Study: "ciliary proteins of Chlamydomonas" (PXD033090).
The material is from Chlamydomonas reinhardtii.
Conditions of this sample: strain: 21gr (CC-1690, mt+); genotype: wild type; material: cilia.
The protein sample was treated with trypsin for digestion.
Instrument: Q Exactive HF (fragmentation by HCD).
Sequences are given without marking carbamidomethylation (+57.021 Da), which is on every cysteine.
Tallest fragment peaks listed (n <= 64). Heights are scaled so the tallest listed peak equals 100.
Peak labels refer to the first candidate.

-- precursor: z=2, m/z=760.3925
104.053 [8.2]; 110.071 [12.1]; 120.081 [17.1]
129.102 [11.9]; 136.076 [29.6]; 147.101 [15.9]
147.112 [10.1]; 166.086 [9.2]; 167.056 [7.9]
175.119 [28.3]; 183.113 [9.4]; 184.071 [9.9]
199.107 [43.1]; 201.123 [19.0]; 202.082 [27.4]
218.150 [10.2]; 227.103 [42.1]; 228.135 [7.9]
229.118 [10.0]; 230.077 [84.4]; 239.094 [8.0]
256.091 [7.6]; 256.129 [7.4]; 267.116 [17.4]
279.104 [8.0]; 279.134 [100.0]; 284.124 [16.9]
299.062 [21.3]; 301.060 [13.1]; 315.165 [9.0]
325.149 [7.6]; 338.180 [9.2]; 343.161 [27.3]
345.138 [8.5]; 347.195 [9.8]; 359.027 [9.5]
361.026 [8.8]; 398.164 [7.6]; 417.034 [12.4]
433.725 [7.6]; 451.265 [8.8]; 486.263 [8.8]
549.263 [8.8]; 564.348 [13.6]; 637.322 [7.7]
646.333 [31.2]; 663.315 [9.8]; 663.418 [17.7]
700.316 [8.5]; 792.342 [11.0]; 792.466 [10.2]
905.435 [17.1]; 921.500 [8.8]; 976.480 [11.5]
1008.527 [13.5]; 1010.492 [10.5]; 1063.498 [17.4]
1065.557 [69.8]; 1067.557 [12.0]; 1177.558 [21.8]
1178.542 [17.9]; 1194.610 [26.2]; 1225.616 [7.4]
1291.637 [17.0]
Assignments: 136.08 [imm. Y] | 175.12 [y1] | 201.12 [a2] | 229.12 [b2] | 284.12 [int(PEG)] | 338.18 [y2] | 451.27 [y3] | 564.35 [y4] | 637.32 [y11-H2O++] | 646.33 [y11++] | 663.42 [y5] | 792.47 [y6] | 921.50 [y7] | 1008.53 [y8] | 1065.56 [y9] | 1177.56 [y10-NH3] | 1194.61 [y10] | 1291.64 [y11]
Proposed sequence: LDPEGSEEVILYR [good, 90%]
Calculated monoisotopic mass: 1518.7566 Da
Matched intensity: 32%
Bonds covered: 11 of 12
Taxon: Chlamydomonas reinhardtii
Looks chimeric with: NDINSALENAMEAK, charge 2, m/z 760.35; its peaks: 147.11 [y1] | 218.15 [y2] | 230.08 [b2] | 343.16 [b3] | 347.20 [y3] | 663.32 [y6] | 905.44 [y8] | 976.48 [y9]